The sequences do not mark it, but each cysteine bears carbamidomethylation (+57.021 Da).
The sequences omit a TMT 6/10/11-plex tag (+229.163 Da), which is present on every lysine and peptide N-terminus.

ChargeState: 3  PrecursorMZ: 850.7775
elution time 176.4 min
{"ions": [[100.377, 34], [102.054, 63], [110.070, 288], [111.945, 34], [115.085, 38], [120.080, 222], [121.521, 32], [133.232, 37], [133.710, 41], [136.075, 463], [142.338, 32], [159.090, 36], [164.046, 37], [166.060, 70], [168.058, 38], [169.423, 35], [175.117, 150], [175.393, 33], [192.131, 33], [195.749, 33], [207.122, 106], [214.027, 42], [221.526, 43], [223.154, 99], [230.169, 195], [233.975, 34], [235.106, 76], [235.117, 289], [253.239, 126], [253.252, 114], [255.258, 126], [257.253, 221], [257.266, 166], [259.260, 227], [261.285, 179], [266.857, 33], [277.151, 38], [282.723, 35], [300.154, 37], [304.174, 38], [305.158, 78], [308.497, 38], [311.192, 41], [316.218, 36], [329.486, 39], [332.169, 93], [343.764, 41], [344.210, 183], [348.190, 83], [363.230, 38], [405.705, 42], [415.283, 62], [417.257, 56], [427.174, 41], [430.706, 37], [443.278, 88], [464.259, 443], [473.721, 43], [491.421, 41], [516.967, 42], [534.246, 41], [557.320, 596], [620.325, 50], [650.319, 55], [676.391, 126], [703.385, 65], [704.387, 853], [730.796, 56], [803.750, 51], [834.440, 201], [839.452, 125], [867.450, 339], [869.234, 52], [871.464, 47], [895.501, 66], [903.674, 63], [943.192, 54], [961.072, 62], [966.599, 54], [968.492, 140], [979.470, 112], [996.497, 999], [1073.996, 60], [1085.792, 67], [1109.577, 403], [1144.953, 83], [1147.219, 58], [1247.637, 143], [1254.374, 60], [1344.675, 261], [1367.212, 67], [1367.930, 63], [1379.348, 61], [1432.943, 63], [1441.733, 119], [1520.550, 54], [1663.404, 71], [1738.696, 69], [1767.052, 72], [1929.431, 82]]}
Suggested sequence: NVNFYELPPHIYAIADAAFR - near certain
Molecular formula: C118[13C]4H177N28[15N]O31; Calculated mass: 2549.3270 Da; Error: -6.4 ppm; Share of listed intensity explained: 61%; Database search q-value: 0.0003; Protein match: Myosin I (MGAL_10B077016, A0A8B6C4H5); Residues: 71-90; Species: Mytilus galloprovincialis; Observed mass: 2549.311 Da
Fragment ions: {"imm E": 102.054, "imm H": 110.070, "imm F": 120.080, "imm Y": 136.075, "y1": 175.117, "int. PH-CO": 207.122, "cleaved tag": 230.169, "int. YA": 235.106, "int. PH": 235.117, "int. IY": 277.151, "int. IAD": 300.154, "y2-H2O": 304.174, "y2-NH3": 305.158, "a1": 316.218, "int. PPH": 332.169, "b1": 344.210, "int. IYA": 348.190, "a2": 415.283, "b2": 443.278, "y4": 464.259, "b3": 557.320, "y6": 650.319, "a4": 676.391, "b4": 704.387, "y8": 834.440, "a5": 839.452, "b5": 867.450, "a6": 968.492, "b6-NH3": 979.470, "b6": 996.497, "b7": 1109.577, "y11": 1247.637}

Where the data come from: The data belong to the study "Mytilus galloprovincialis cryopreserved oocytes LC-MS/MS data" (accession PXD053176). This sample is of Mytilus galloprovincialis origin. The sample: material: oocytes; multiplexed conditions: seawater control, DMSO 1.5 M, ethylene glycol 1.5 M, each cryoprotectant with flash freezing or monitored slow freezing; fraction: 7. Cleavage enzyme: trypsin. The instrument used was LTQ Orbitrap Elite.